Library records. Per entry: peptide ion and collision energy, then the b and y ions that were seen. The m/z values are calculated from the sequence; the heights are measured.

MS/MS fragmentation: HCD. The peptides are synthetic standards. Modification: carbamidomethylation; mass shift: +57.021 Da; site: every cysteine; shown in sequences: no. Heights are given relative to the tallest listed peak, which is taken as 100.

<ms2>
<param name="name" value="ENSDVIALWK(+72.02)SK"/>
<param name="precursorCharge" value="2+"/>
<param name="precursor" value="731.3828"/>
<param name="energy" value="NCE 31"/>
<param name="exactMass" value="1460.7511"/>
<Mz>234.145 147.113 804.461 434.261 917.545 620.340 733.424 244.093 446.152 1131.641 1028.505 1228.621 1218.673 331.125 1016.614 545.220 842.425</Mz>
<rel>100 96 59 57 48 40 40 31 20 12 9 7 5 4 4 2 1</rel>
<assignment>"y2" "y1" "y6" "y3" "y7" "y4" "y5" "b2" "b4" "y9" "b9" "b10" "y10" "b3" "y8" "b5" "b8"</assignment>
</ms2>

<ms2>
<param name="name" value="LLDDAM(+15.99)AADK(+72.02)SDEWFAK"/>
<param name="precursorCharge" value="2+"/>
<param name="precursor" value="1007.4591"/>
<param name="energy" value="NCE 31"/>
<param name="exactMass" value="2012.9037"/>
<Mz>1197.542 147.113 1339.616 365.218 1268.579 882.399 551.298 218.150 528.266 227.175 1486.652 457.229 1082.515 680.340 342.202 675.302 795.367 1787.743 1557.689 817.376 746.339 1132.519 779.348 743.830 1672.716 932.403 1463.621 894.375 1867.805 1334.578</Mz>
<rel>100 92 92 83 70 66 58 48 40 39 37 37 36 34 32 27 20 14 12 12 11 10 8 7 5 3 3 2 1 1</rel>
<assignment>"y9" "y1" "y11" "y3" "y10" "y7" "y4" "y2" "b5" "b2" "y12" "b4" "y8" "y5" "b3" "b6" "y6" "y15" "y13" "b8" "b7" "b10" "y13^2+" "y12^2+" "y14" "b9" "b13" "y15^2+" "b16" "b12"</assignment>
</ms2>

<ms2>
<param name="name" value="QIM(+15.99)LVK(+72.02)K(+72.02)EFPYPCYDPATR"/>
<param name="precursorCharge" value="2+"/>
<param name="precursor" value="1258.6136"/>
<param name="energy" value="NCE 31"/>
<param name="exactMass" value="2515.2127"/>
<Mz>444.257 502.269 389.185 601.338 559.283 801.454 175.119 1130.613 242.150 722.347 1001.570 1277.681 347.204 276.167 1537.797 1515.657 1138.042 958.448 882.377 1715.773</Mz>
<rel>100 22 22 21 16 14 12 10 8 7 5 3 2 2 2 1 1 1 1 1</rel>
<assignment>"y4" "b4" "b3" "b5" "y5" "b6" "y1" "b8" "b2" "y6" "b7" "b9" "y3" "y2" "b11" "y12" "y17^2+" "y14^2+" "y7" "y13"</assignment>
</ms2>

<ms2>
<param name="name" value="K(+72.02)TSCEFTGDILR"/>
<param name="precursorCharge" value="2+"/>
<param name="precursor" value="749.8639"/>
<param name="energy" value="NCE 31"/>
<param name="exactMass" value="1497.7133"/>
<Mz>821.452 302.171 674.383 175.119 389.203 401.287 950.494 573.336 288.203 516.314 1098.441 983.414</Mz>
<rel>100 99 68 67 63 60 59 45 28 10 1 1</rel>
<assignment>"y7" "b2" "y6" "y1" "b3" "y3" "y8" "y5" "y2" "y4" "b9" "b8"</assignment>
</ms2>

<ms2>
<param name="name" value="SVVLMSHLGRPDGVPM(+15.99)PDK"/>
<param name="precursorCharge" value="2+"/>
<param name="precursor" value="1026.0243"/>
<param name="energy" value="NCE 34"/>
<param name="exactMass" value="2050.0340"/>
<Mz>359.193 286.176 603.281 1448.768 1292.678 187.108 399.260 147.113 754.392 1080.598 867.476 1349.699 262.140 759.371 846.932 724.888 1184.573 1521.748</Mz>
<rel>100 77 49 49 40 39 31 19 19 18 15 14 12 12 11 11 10 9</rel>
<assignment>"y3" "b3" "y5" "b14" "b12" "b2" "b4" "y1" "b7" "b10" "b8" "b13" "y2" "y7" "b16^2+" "b14^2+" "y11" "y14"</assignment>
</ms2>

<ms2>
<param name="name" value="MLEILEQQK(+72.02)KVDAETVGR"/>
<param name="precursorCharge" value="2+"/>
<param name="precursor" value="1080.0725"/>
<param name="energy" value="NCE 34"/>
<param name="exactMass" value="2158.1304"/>
<Mz>1185.618 600.343 487.258 175.119 1559.802 974.527 561.299 232.140 245.132 1672.886 632.336 864.448 432.257</Mz>
<rel>100 82 81 64 54 16 15 10 9 7 6 6 5</rel>
<assignment>"b9" "b5" "b4" "y1" "y13" "y9" "y5" "y2" "b2" "y14" "y6" "b14^2+" "y4"</assignment>
</ms2>

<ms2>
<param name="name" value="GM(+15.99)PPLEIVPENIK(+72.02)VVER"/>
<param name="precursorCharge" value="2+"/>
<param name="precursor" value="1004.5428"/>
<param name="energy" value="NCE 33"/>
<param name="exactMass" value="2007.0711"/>
<Mz>1155.637 902.514 1254.705 1367.789 175.119 1496.832 1706.969 205.064 1609.916 641.296 1804.021 403.230 853.449 929.541 502.298 853.988 1058.584 754.380 304.162 702.414 578.322</Mz>
<rel>100 79 34 17 14 11 9 8 4 4 4 3 3 3 3 2 2 2 2 2 2</rel>
<assignment>"y9" "y15^2+" "y10" "y11" "y1" "y12" "y14" "b2" "y13" "b6" "y15" "y3" "b8" "y7" "y4" "y14^2+" "y8" "b7" "y2" "y5" "y9^2+"</assignment>
</ms2>

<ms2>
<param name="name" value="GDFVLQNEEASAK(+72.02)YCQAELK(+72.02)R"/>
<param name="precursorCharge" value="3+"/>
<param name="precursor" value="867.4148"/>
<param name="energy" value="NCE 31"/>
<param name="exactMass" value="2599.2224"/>
<Mz>175.119 419.193 320.124 532.277 375.235 816.457 1272.108 617.362 688.399 488.319 705.856 408.732 1103.500 774.378 970.955 1034.984 173.056 1139.551 660.335 1190.532</Mz>
<rel>100 92 80 69 67 63 58 58 40 31 14 11 8 4 3 3 3 2 2 2</rel>
<assignment>"y1" "b4" "b3" "b5" "y2" "y6" "y20^2+" "y4" "y5" "y3" "y10^2+" "y6^2+" "b10" "b7" "y15^2+" "y16^2+" "b2" "y8" "b6" "b11"</assignment>
</ms2>

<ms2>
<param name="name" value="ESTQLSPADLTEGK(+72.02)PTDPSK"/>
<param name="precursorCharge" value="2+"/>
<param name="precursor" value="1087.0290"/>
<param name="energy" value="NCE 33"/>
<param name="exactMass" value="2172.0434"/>
<Mz>644.325 331.198 1527.754 901.463 1614.786 1131.553 1244.637 559.272 1529.733 1359.664 844.441 446.225 1030.505 446.188 217.082 234.145 646.304 1430.701 764.380 1727.833 1727.870 147.113 547.272</Mz>
<rel>100 53 53 26 23 14 12 12 12 10 10 9 8 8 8 7 6 4 4 4 4 3 3</rel>
<assignment>"y6" "y3" "y14" "y8" "y15" "y10" "y11" "b5" "b14" "y12" "y7" "y4" "y9" "b4" "b2" "y2" "b6" "y13" "y14^2+" "b16" "y16" "y1" "y5"</assignment>
</ms2>

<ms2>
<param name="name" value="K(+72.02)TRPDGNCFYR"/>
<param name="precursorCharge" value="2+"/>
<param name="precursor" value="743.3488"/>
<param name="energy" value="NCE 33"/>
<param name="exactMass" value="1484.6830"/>
<Mz>670.352 175.119 458.272 841.416 302.171 338.182 485.251 421.212 727.373 555.325 816.346</Mz>
<rel>100 64 32 18 15 10 8 6 3 2 2</rel>
<assignment>"b5" "y1" "b3" "b7" "b2" "y2" "y3" "b7^2+" "b6" "b4" "y6"</assignment>
</ms2>

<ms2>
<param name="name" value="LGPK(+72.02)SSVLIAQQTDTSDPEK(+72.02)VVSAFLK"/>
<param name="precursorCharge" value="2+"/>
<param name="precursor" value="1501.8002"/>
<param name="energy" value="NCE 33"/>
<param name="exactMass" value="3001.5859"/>
<Mz>1189.683 565.334 854.498 642.346 741.414 763.471 664.403 555.314 260.197 468.282 147.113 1708.864 407.265</Mz>
<rel>100 92 60 56 56 43 39 35 34 32 29 27 23</rel>
<assignment>"y10" "y5" "b8" "b6" "b7" "y7" "y6" "b5" "y2" "b4" "y1" "y15" "y3"</assignment>
</ms2>

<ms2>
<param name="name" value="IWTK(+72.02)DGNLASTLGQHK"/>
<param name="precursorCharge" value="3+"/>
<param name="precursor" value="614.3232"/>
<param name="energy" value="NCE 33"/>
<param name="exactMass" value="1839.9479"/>
<Mz>770.416 841.453 469.252 300.171 582.336 887.426 1240.628 683.383 284.172 147.113 954.537 1125.601 720.876 1000.510 620.818 401.218 301.171 864.439 773.383 342.195 385.711 412.230</Mz>
<rel>100 62 46 36 29 29 28 28 25 21 18 15 8 8 7 7 6 6 5 5 5 4</rel>
<assignment>"y7" "y8" "y4" "b2" "y5" "b7" "y12" "y6" "y2" "y1" "y9" "y11" "y13^2+" "b8" "y12^2+" "b3" "b4^2+" "y15^2+" "b6" "y6^2+" "y7^2+" "y3"</assignment>
</ms2>